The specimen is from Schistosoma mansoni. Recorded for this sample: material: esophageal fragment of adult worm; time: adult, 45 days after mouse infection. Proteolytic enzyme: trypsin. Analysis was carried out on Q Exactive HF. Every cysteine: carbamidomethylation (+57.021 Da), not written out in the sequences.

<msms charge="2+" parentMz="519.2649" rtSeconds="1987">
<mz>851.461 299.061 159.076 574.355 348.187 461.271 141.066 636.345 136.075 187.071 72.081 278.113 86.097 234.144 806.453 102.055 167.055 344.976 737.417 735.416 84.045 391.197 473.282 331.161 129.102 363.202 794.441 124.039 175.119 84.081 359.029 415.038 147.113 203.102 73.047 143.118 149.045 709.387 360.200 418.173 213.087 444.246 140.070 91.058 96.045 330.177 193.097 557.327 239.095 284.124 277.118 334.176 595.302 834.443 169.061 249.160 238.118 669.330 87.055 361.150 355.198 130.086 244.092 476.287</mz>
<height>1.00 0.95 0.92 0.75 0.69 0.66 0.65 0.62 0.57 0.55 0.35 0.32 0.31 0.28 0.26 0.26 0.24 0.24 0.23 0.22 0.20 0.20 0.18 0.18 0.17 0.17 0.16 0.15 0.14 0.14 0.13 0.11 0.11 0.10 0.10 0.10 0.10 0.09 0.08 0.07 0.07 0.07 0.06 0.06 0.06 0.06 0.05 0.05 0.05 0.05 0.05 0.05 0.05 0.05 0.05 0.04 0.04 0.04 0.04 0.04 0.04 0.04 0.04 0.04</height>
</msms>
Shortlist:
1. GEGGYLINSK, probability 0.99
Mods: none
Precursor mass error: -3.5 ppm
Intensity explained: 58%
Cleavages seen: 8 of 9
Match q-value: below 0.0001
Protein: Succinate dehydrogenase [ubiquinone] flavoprotein subunit, mitochondrial (G4LY63)
Protein positions: 296-305
Organism: Schistosoma mansoni
Matched peaks: 84.045 imm E-H2O, 84.081 imm K-NH3, 86.097 imm L/I, 87.055 imm N, 102.055 imm E, 129.102 y(1)-H2O, 130.086 y(1)-NH3, 136.075 imm Y, 147.113 y(1), 159.076 a(2), 169.061 b(2)-H2O, 187.071 b(2), 234.144 y(2), 244.092 b(3), 278.113 int GGY, 330.177 y(3)-H2O, 331.161 y(3)-NH3, 334.176 int GYL, 348.187 y(3), 391.197 int GGYL, 444.246 y(4)-NH3, 461.271 y(4), 557.327 y(5)-NH3, 574.355 y(5), 737.417 y(6), 794.441 y(7), 851.461 y(8)